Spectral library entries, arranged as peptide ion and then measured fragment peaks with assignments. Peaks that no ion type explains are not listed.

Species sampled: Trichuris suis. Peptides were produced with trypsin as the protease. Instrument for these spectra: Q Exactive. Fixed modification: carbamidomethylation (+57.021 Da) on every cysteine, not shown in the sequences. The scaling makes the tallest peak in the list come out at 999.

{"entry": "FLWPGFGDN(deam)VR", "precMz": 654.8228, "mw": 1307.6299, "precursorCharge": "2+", "peaks": {"120.081": [213, "imm(F)"], "155.082": [40, "int PG"], "159.092": [999, "imm(W)"], "175.119": [108, "y1"], "233.165": [287, "a2"], "261.160": [124, "b2"], "274.187": [344, "y2"], "302.150": [31, "int PGF"], "389.214": [55, "y3"], "431.707": [83, "y8^2"], "474.198": [32, "int PGFGD"], "561.260": [56, "y5"], "589.229": [30, "int PGFGDN(deam)"], "708.330": [84, "y6"], "765.354": [167, "y7"], "862.407": [735, "y8"], "1048.480": [64, "y9"]}}
Match probability: 0.98

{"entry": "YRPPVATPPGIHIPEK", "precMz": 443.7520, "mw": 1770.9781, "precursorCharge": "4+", "peaks": {"129.102": [371, "y1-H2O"], "130.087": [259, "y1-NH3"], "136.076": [432, "imm(Y)"], "143.118": [418, "int VA-CO"], "147.113": [479, "y1"], "171.113": [236, "int VA"], "173.092": [147, "int AT"], "181.098": [159, "int TP-H2O"], "199.108": [227, "int TP"], "227.103": [270, "int PE"], "251.150": [164, "int IH"], "257.642": [232, "b4^2"], "303.145": [578, "b2-NH3"], "308.173": [160, "int GIH"], "320.172": [955, "b2"], "355.196": [131, "y3-H2O"], "365.217": [170, "int PPVA"], "373.208": [999, "y3"], "405.223": [395, "int PGIH"], "417.225": [891, "b3"], "445.758": [682, "y8^2"], "486.289": [153, "y4"], "494.286": [815, "y9^2"], "502.278": [404, "int PPGIH"], "518.309": [549, "int PGIHI"], "585.351": [365, "a5"], "613.348": [568, "b5"], "615.361": [479, "int PPGIHI"], "656.389": [298, "a6"], "684.386": [518, "b6"], "890.509": [483, "y8"]}}
Match probability: 0.99